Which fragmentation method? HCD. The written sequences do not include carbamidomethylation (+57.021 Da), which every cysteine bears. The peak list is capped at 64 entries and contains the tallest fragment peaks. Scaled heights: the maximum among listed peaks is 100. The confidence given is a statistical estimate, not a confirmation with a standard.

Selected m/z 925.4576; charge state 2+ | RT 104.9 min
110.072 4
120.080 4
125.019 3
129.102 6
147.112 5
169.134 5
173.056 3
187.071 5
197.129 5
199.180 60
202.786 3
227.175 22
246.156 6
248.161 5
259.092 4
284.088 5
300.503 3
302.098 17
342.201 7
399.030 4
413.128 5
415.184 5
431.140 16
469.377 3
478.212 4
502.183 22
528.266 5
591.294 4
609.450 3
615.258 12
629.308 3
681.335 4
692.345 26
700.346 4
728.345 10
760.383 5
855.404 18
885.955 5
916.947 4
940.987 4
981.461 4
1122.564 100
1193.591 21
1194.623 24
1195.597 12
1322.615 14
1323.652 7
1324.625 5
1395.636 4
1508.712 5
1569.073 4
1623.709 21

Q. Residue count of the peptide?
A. 17 residues long.

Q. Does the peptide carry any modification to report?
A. No modification to report.

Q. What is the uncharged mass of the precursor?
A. 1848.901 Da [(m/z − 1.00728) × 2].

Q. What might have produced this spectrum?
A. {"IIDGEEAPVAYTLDDTK": 0.99}

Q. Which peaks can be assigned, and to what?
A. 129.102 = y1-H2O; 147.112 = y1; 169.134 = int PV-CO; 173.056 = int DG; 187.071 = int GE; 197.129 = int PV; 199.180 = a2; 227.175 = b2; 248.161 = y2; 259.092 = int EE; 284.088 = int DGE-H2O; 302.098 = int DGE; 342.201 = b3; 415.184 = int IDGE; 431.140 = int DGEE; 478.212 = y4; 528.266 = b5; 591.294 = y5; 692.345 = y6; 700.346 = a7; 728.345 = b7; 855.404 = y7; 916.947 = precursor-NH3^2; 1122.564 = y10; 1193.591 = y11; 1508.712 = y14; 1623.709 = y15

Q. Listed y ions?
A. y1, y2, y4, y5, y6, y7, y10, y11, y14 and y15.

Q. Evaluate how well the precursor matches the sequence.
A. The theoretical m/z is 925.4569, which gives an error of +0.7 ppm.

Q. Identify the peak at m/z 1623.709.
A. The m/z 1623.709 peak is y15, meaning the last 15 residues (DGEEAPVAYTLDDTK), charge 1+.

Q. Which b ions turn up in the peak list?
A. b2, b3, b5 and b7.